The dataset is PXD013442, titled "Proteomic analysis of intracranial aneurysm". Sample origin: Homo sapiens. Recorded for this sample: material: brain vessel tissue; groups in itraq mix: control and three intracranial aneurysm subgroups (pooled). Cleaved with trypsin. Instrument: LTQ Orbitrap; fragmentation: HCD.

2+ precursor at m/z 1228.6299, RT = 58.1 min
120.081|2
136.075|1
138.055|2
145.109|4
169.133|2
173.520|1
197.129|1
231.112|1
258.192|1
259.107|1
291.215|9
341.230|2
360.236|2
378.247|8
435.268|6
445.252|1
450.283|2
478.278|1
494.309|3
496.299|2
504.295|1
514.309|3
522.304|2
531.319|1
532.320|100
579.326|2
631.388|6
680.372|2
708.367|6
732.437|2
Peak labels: {"291.215": "y1", "378.247": "y2", "435.268": "y3", "532.320": "y4", "631.388": "y5", "732.437": "y6", "258.192": "b1", "522.304": "b3", "579.326": "b4", "708.367": "b5", "360.236": "y2-H2O", "514.309": "y4-H2O", "341.230": "b2-H2O", "504.295": "b3-H2O", "494.309": "a3", "680.372": "a5", "169.133": "int PV-CO", "197.129": "int PV", "120.081": "immonium F", "136.075": "immonium Y", "145.109": "cleaved tag"}
Proposed peptides: {"[iTRAQ4plex]-ITYGETGGNSPVQEFTVPGSK[iTRAQ4plex]": 0.99}
PTMs: an iTRAQ 4-plex tag on the N-terminus and an iTRAQ 4-plex tag on K21
Molecular formula: C103[13C]6H170N26[15N]2O36
Error: -0.9 ppm
Matched intensity: 92%
Bonds covered: 10 of 20
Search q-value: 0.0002
From protein: Fibronectin (FN1, P02751)
Location: 1571-1591
Protein's organism: Homo sapiens
Residues the ladder does not order: T2-Y3, T6-F15